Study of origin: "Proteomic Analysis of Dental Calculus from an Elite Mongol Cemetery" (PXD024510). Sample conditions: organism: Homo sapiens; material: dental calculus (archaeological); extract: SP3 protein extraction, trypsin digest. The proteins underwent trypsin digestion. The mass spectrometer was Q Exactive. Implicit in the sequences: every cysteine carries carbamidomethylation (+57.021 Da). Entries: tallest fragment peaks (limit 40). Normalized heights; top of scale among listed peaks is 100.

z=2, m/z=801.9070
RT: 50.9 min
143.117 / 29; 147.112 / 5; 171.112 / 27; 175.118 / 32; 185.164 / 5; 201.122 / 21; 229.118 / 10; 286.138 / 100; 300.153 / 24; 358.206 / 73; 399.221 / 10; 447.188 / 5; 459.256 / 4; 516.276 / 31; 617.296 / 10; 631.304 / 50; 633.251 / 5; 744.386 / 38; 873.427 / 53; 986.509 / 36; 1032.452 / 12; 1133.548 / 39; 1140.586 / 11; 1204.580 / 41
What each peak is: 286.14 = b3, 358.21 = y3, 873.43 = y8, 631.30 = y6, 1204.58 = y11, 1133.55 = y10, 744.39 = y7, 986.51 = y9, 516.28 = y5, 143.12 = a2, 171.11 = b2, 300.15 = internal DLA, 201.12 = internal DL-28, 1140.59 = y11-64, 617.30 = b6, 229.12 = internal DL, 399.22 = b4, 147.11 = y1, 447.19 = internal DLAM[+15.9949], 459.26 = y4
Peptide candidates: {"AVDLAM[+15.9949]IELDGTPNK": "near certain, 99%"}
Mods: oxidation on M6 | Theoretical neutral mass: 1601.7971 Da | Precursor error: +1.5 ppm | Observed mass: 1601.799 Da